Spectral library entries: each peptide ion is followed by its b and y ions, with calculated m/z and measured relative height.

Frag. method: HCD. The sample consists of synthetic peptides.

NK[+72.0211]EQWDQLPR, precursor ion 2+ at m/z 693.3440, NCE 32
    1271.638: 4 [y9]
    1071.522: 68 [y8]
    942.479: 49 [y7]
    814.421: 35 [y6]
    758.347: 6 [b5]
    636.323: 7 [y9++]
    628.341: 27 [y5]
    572.267: 11 [b4]
    513.314: 30 [y4]
    444.209: 33 [b3]
    437.190: 2 [b6++]
    385.256: 12 [y3]
    315.166: 74 [b2]
    272.172: 67 [y2]
    175.119: 100 [y1]

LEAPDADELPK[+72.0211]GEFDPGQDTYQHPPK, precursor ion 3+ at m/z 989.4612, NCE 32
    1715.766: 3 [y15]
    1658.745: 2 [y14]
    1529.702: 4 [y13]
    1437.674: 1 [b13]
    1382.634: 5 [y12]
    1327.106: 11 [y23++]
    1278.580: 1 [y22++]
    1267.607: 44 [y11]
    1251.610: 2 [b11]
    1221.066: 1 [y21++]
    1185.548: 5 [y20++]
    1170.554: 12 [y10]
    1128.034: 2 [y19++]
    1113.532: 1 [y9]
    1063.513: 5 [y18++]
    1051.494: 1 [b10]
    1006.971: 54 [y17++]
    991.455: 1 [b18++]
    985.474: 12 [y8]
    954.441: 7 [b9]
    870.447: 10 [y7]
    858.387: 4 [y15++]
    841.357: 4 [b8]
    829.876: 1 [y14++]
    792.875: 1 [b14++]
    769.399: 9 [y6]
    712.315: 12 [b7]
    691.820: 4 [y12++]
    634.307: 56 [y11++]
    626.309: 4 [b11++]
    606.336: 3 [y5]
    597.288: 8 [b6]
    585.781: 4 [y10++]
    557.270: 4 [y9++]
    478.277: 11 [y4]
    435.727: 3 [y7++]
    385.203: 2 [y6++]
    341.218: 91 [y3]
    314.171: 17 [b3]
    244.166: 11 [y2]
    243.134: 100 [b2]
    147.113: 8 [y1]

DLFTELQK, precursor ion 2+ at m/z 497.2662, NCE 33
    765.414: 100 [y6]
    618.346: 66 [y5]
    517.298: 26 [y4]
    388.255: 23 [y3]
    383.211: 4 [y6++]
    376.187: 4 [b3]
    275.171: 21 [y2]
    259.153: 3 [y4++]
    229.118: 41 [b2]
    147.113: 16 [y1]

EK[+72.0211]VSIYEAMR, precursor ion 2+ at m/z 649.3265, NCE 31
    1168.603: 1 [y9]
    968.487: 59 [y8]
    869.419: 100 [y7]
    792.414: 3 [b6]
    782.387: 20 [y6]
    669.302: 53 [y5]
    584.805: 3 [y9++]
    516.266: 9 [b4]
    506.239: 10 [y4]
    461.232: 7 [b7++]
    429.234: 14 [b3]
    391.697: 2 [y6++]
    377.197: 11 [y3]
    335.155: 3 [y5++]
    330.166: 49 [b2]
    315.179: 3 [b5++]
    175.119: 73 [y1]

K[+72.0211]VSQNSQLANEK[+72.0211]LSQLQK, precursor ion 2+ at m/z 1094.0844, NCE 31
    1987.045: 4 [y17]
    1887.977: 5 [y16]
    1672.886: 18 [y14]
    1671.855: 6 [b14]
    1584.823: 6 [b13]
    1558.844: 12 [y13]
    1471.812: 27 [y12]
    1471.739: 3 [b12]
    1343.753: 59 [y11]
    1230.669: 60 [y10]
    1159.632: 81 [y9]
    1142.580: 6 [b10]
    1045.589: 32 [y8]
    1028.537: 6 [b9]
    957.500: 16 [b8]
    944.492: 26 [y16++]
    916.546: 8 [y7]
    844.416: 17 [b7]
    836.947: 7 [y14++]
    836.431: 4 [b14++]
    716.430: 57 [y6]
    716.357: 7 [b6]
    636.315: 5 [b11++]
    629.325: 2 [b5]
    603.346: 100 [y5]
    516.314: 27 [y4]
    515.282: 12 [b4]
    388.255: 51 [y3]
    387.224: 45 [b3]
    300.192: 58 [b2]
    275.171: 14 [y2]
    147.113: 40 [y1]

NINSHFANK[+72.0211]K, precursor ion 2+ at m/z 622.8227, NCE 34
    1098.533: 10 [b9]
    1017.511: 100 [y8]
    903.468: 46 [y7]
    898.417: 21 [b8]
    816.436: 42 [y6]
    784.374: 14 [b7]
    713.337: 17 [b6]
    679.377: 75 [y5]
    566.268: 9 [b5]
    565.801: 14 [y9++]
    532.309: 53 [y4]
    509.259: 34 [y8++]
    461.272: 29 [y3]
    452.238: 14 [y7++]
    429.209: 9 [b4]
    408.722: 23 [y6++]
    347.229: 37 [y2]
    342.177: 19 [b3]
    228.134: 56 [b2]
    147.113: 27 [y1]

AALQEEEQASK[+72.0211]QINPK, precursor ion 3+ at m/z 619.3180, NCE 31
    1214.638: 4 [y10]
    1085.595: 8 [y9]
    1057.480: 7 [b10]
    970.448: 12 [b9]
    957.536: 43 [y8]
    899.411: 14 [b8]
    886.499: 58 [y7]
    800.894: 3 [y13++]
    799.467: 42 [y6]
    771.352: 27 [b7]
    736.865: 1 [y12++]
    642.309: 8 [b6]
    599.351: 55 [y5]
    513.267: 13 [b5]
    479.272: 3 [y8++]
    471.293: 33 [y4]
    443.753: 13 [y7++]
    400.237: 13 [y6++]
    384.224: 23 [b4]
    358.208: 68 [y3]
    256.166: 24 [b3]
    244.166: 100 [y2]
    236.150: 1 [y4++]
    147.113: 28 [y1]
    143.081: 36 [b2]

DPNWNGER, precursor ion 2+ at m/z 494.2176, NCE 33
    775.348: 48 [y6]
    661.305: 49 [y5]
    475.226: 42 [y4]
    436.704: 10 [y7++]
    388.178: 9 [y6++]
    361.183: 24 [y3]
    331.156: 8 [y5++]
    327.130: 8 [b3]
    304.162: 4 [y2]
    238.117: 10 [y4++]
    213.087: 23 [b2]
    175.119: 100 [y1]

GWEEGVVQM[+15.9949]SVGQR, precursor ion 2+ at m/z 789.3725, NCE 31
    1218.546: 3 [b11]
    1076.552: 6 [y10]
    1019.530: 2 [y9]
    603.301: 7 [y11++]
    559.215: 10 [b5]
    546.299: 93 [y5]
    502.193: 37 [b4]
    459.267: 40 [y4]
    373.151: 39 [b3]
    360.199: 100 [y3]
    303.178: 36 [y2]
    244.108: 82 [b2]
    175.119: 78 [y1]

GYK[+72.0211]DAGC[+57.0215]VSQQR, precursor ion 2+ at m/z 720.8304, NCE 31
    1020.453: 6 [y9]
    1010.425: 18 [b9]
    834.389: 51 [y7]
    692.320: 2 [y11++]
    664.294: 2 [b6]
    617.337: 39 [y5]
    607.272: 25 [b5]
    536.235: 27 [b4]
    518.268: 100 [y4]
    431.236: 40 [y3]
    421.208: 89 [b3]
    417.698: 7 [y7++]
    303.178: 54 [y2]
    221.092: 27 [b2]
    175.119: 96 [y1]

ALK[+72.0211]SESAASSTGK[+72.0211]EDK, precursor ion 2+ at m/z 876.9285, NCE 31
    1368.613: 61 [y13]
    1281.580: 30 [y12]
    1152.538: 76 [y11]
    1105.537: 5 [b11]
    1065.506: 29 [y10]
    1004.490: 5 [b10]
    994.469: 100 [y9]
    923.432: 77 [y8]
    917.457: 13 [b9]
    841.410: 4 [y15++]
    836.400: 27 [y7]
    830.425: 12 [b8]
    784.868: 5 [y14++]
    759.388: 2 [b7]
    749.368: 7 [y6]
    746.362: 5 [b14++]
    688.351: 6 [b6]
    648.320: 22 [y5]
    591.298: 4 [y4]
    472.277: 40 [b4]
    385.245: 85 [b3]
    262.140: 22 [y2]
    185.128: 18 [b2]
    147.113: 12 [y1]

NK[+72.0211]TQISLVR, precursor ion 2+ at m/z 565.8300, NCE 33
    1016.610: 2 [y8]
    816.494: 100 [y7]
    715.446: 35 [y6]
    657.357: 1 [b5]
    587.388: 21 [y5]
    544.273: 1 [b4]
    508.809: 2 [y8++]
    474.303: 28 [y4]
    416.214: 5 [b3]
    408.751: 1 [y7++]
    387.271: 5 [y3]
    329.182: 2 [b5++]
    315.166: 40 [b2]
    274.187: 5 [y2]
    175.119: 17 [y1]